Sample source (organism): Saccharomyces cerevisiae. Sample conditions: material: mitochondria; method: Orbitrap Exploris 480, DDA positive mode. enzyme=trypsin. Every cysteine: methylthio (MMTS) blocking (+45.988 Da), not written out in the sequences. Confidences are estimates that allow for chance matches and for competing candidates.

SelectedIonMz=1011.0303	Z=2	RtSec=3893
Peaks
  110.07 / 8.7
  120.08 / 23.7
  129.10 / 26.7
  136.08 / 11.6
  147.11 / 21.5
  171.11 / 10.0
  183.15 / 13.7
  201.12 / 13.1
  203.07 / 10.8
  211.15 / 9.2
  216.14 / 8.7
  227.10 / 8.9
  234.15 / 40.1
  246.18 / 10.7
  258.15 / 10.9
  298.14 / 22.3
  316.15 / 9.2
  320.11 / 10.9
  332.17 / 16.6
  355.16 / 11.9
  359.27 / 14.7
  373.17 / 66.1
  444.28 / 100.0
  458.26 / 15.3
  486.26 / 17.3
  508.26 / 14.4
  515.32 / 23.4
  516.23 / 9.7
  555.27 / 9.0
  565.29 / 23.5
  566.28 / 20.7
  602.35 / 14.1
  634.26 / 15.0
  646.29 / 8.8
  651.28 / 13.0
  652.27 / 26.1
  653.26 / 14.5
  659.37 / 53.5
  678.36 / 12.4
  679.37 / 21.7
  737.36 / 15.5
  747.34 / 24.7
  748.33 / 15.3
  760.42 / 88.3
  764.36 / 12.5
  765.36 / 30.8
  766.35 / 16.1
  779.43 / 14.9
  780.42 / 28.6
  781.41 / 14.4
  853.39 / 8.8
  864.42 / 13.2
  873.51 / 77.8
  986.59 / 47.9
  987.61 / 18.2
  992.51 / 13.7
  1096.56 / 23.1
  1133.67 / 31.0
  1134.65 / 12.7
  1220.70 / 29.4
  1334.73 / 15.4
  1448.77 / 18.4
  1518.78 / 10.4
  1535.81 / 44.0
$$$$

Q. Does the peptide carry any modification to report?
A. Nope.

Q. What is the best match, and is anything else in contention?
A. DSLGLSNNSFIITGSAPISK [almost certain, 99%]

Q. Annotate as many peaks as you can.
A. [(444.28, "y4"), (760.42, "y8"), (873.51, "y9"), (373.17, "b4"), (659.37, "y7"), (986.59, "y10"), (1535.81, "y15"), (234.15, "y2"), (1133.67, "y11"), (1220.70, "y12"), (129.10, "y1-H2O"), (120.08, "Imm-F"), (515.32, "y5"), (298.14, "b3-H2O"), (147.11, "y1"), (486.26, "b5"), (1334.73, "y13"), (458.26, "a5"), (602.35, "y6"), (183.15, "internal PI-CO"), (201.12, "internal SL"), (355.16, "b4-H2O"), (258.15, "internal SLG"), (203.07, "b2"), (1518.78, "y15-NH3"), (171.11, "internal LG"), (211.15, "internal PI"), (316.15, "b3"), (216.14, "y2-H2O")]

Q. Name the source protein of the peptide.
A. Long-chain-fatty-acid--CoA ligase 2 (FAA2, P39518), residues 454 to 473.

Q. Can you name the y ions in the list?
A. y1, y2, y4, y5, y6, y7, y8, y9, y10, y11, y12, y13 and y15.

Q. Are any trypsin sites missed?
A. The peptide contains none.